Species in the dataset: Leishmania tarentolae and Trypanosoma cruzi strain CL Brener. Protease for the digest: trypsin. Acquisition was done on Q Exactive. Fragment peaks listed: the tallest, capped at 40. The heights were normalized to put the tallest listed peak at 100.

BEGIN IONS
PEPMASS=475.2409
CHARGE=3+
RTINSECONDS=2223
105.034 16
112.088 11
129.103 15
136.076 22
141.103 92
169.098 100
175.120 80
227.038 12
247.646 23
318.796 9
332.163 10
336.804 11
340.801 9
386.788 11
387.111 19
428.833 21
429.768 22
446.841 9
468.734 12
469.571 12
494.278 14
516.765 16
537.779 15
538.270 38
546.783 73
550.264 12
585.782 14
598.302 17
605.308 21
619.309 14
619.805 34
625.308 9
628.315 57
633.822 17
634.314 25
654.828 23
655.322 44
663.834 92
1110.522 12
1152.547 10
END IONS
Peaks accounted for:
immonium R-NH3 112.088
immonium Y 136.076
a2 141.103
b2 169.098
y1 175.120
y3++ 247.646
b3 332.163
prec-NH3+++ 469.571
y8-H2O++ 537.779
y8-NH3++ 538.270
y8++ 546.783
y9-H2O++ 619.309
y9-NH3++ 619.805
b10++ 625.308
y9++ 628.315
y10-H2O++ 654.828
b6-NH3 655.322
y10++ 663.834
Best hit: PAYPSREEYRR
Estimated probability: 0.99
Error: +0.3 ppm; Explained intensity: 70%; Bonds covered: 5 of 10; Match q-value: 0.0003; From protein: DNA/RNA-binding protein Alba-like domain-containing protein (Tc00.1047053510877.30, Q4DPV7); Position in protein: 2-12; Observed mass: 1422.701 Da